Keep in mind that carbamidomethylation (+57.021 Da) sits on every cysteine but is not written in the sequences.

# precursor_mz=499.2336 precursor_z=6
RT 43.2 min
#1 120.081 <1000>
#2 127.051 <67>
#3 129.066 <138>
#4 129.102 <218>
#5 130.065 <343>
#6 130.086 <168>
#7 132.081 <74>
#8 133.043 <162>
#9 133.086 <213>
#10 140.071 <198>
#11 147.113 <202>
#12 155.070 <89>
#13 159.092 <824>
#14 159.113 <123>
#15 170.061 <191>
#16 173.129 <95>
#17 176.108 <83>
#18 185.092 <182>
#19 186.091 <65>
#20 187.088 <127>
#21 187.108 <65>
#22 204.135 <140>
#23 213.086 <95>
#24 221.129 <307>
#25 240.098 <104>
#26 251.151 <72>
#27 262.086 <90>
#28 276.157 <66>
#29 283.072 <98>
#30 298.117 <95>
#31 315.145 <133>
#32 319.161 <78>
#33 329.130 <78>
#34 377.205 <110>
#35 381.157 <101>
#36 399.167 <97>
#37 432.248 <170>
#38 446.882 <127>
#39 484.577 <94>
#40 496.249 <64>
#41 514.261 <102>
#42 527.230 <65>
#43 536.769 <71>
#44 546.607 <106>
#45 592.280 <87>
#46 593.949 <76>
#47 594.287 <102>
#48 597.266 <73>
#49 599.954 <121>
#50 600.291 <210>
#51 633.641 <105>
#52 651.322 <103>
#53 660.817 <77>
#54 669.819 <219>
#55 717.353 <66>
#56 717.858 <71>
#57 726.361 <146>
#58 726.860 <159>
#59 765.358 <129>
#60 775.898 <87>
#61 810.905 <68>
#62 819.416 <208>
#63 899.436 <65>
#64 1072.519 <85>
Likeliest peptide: ETWQQGNTFTCSVLHEGLHNHHTEK
Est. probability: 99%
PTMs: only the fixed ones
Molecular formula: C128H188N40O42S
Theoretical neutral mass: 2989.3526 Da
Error: +1.8 ppm
Neutral mass: 2989.358 Da
Residues whose order the peaks leave open: E1-F9, H15-E16, G17-H19
Marked peaks: imm F (120.081), imm W (159.092), y(11) 2+ (669.819), y(1)-H2O (129.102), y(15) 3+ 13C (600.291), y(14) 2+ (819.416), y(1) (147.113), y(1)-NH3 (130.086), imm C(cam) (133.043), y(12) 2+ 13C (726.860), y(12) 2+ (726.361), internal-WQ (315.145), y(6) (765.358), y(11) 3+ (446.882), internal-SV-CO (159.113), y(15) 3+ (599.954), y(3) (377.205), y(14) 3+ (546.607), y(16) 3+ (633.641), y(5) (651.322), y(4) (514.261), b(3)-H2O (399.167), b(2)-H2O (213.086), y(12) 3+ (484.577), internal-TC (262.086), y(10)-H2O 2+ (592.280), y(13) 2+ (775.898), y(9) (1072.519), y(11)-H2O 2+ (660.817), internal-LH (251.151), y(12)-NH3 2+ (717.858), y(9) 2+ (536.769), y(14)-NH3 2+ (810.905), y(12)-H2O 2+ (717.353), y(2) (276.157), b(4)-H2O (527.230), internal-SV (187.108), y(15) 2+ (899.436), y(4)-H2O (496.249)

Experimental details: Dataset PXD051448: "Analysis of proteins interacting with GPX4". Organism: Homo sapiens. The sample: strain: HEK293T; material: cell lysate; genotype: empty vector; extract: anti-Flag immunoprecipitation. The peptides result from digestion with trypsin. Precursors were fragmented using HCD; instrument: LTQ Orbitrap.